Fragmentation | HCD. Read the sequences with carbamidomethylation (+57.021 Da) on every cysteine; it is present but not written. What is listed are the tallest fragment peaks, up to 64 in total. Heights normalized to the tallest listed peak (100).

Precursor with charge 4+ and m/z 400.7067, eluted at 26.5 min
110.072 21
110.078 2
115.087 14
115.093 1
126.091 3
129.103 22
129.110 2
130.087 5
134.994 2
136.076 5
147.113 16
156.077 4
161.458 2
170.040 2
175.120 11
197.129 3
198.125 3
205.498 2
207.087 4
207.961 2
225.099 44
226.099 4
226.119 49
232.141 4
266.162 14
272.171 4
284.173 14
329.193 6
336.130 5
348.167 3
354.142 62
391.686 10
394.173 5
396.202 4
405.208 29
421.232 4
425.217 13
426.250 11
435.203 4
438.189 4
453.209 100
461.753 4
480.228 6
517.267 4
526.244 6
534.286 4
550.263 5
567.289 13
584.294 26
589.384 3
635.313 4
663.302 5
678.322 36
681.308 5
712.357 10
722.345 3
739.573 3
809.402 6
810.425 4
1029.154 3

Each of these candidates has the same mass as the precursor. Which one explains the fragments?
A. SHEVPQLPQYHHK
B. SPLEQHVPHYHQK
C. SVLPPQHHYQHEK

Candidate A, SHEVPQLPQYHHK. Count the b and y ions that match: 14 for A, 5 for B and 1 for C.

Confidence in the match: 99%
Fragment assignments: {"b4": 453.21, "b3": 354.14, "int PQ": 226.12, "b2": 225.10, "b6": 678.32, "y6++": 405.21, "y4": 584.29, "y1-H2O": 129.10, "Imm-H": 110.07, "y1": 147.11, "y2": 284.17, "y2-H2O": 266.16, "a4": 425.22, "y5": 712.36, "y6": 809.40, "int PQYH": 526.24, "int PQYHH": 663.30, "y1-NH3": 130.09, "b5": 550.26, "b3-H2O": 336.13, "Imm-Y": 136.08, "y7++": 461.75, "b4-H2O": 435.20, "b7++": 396.20, "y8-NH3++": 517.27, "b2-H2O": 207.09, "y3": 421.23, "int YHH": 438.19, "int VP": 197.13, "y5-NH3++": 348.17, "int PQ-CO": 198.13}